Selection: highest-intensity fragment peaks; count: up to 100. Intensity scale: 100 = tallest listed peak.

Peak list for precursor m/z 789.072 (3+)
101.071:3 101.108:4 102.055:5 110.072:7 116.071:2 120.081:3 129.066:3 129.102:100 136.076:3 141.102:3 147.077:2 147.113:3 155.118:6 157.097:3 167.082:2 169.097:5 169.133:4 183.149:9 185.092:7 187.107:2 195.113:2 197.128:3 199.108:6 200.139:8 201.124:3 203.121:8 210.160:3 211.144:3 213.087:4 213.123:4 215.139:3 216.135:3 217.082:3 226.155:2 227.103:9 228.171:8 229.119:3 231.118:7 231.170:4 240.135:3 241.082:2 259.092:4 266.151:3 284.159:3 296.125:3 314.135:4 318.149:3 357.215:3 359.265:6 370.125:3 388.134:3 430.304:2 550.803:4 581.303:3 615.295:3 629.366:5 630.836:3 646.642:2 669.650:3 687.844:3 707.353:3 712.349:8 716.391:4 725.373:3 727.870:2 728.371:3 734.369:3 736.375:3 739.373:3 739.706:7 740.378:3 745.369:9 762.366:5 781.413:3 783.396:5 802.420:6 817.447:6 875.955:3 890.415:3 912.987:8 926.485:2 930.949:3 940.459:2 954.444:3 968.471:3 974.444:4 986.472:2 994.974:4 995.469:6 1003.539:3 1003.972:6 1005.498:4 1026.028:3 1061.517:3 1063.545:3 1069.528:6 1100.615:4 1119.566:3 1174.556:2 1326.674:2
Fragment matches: y2+ at 231.17 | y3+ at 359.27 | y4+ at 430.30 | y8+ at 926.49 | y9+ at 1063.55 | y14++ at 802.42 | y15++ at 875.96 | y18++ at 1069.53 | b2+ at 228.17 | b3+ at 357.22 | b5+ at 615.30 | b6+ at 762.37 | b8+ at 974.44 | b10+ at 1174.56 | b17++ at 1003.97 | y11-H2O++ at 630.84 | b2-H2O+ at 210.16 | b2-NH3+ at 211.14 | b17-H2O++ at 994.97 | b17-NH3++ at 995.47 | a1+ at 101.11 | a6+ at 734.37 | precursor-NH3+++ at 783.40 | internal EEE-H2O at 370.13 | internal EEE at 388.13 | E immonium at 102.06 | H immonium at 110.07 | F immonium at 120.08
Suggested sequence: KVEEEFPDLSKHNNHMAKVL
Chance of being right: 99%
Other possibilities: none in contention
Modified residues: none
Elemental formula: C104H165N29O32S
Stretches of unproven order: K1-V2, P7-D8, L9-S10, N13-M16, V19-L20

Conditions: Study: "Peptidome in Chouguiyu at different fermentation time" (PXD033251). Sample organism: Siniperca chuatsi. Sample conditions: material: fermented fish (Chouguiyu); treatment: spontaneous fermentation; time: 8 days fermentation; extract: peptide extract (0.01 M HCl, ethanol deproteinised). The spectra come from peptides that were not subjected to protease digestion. Measured on Q Exactive HF (HCD).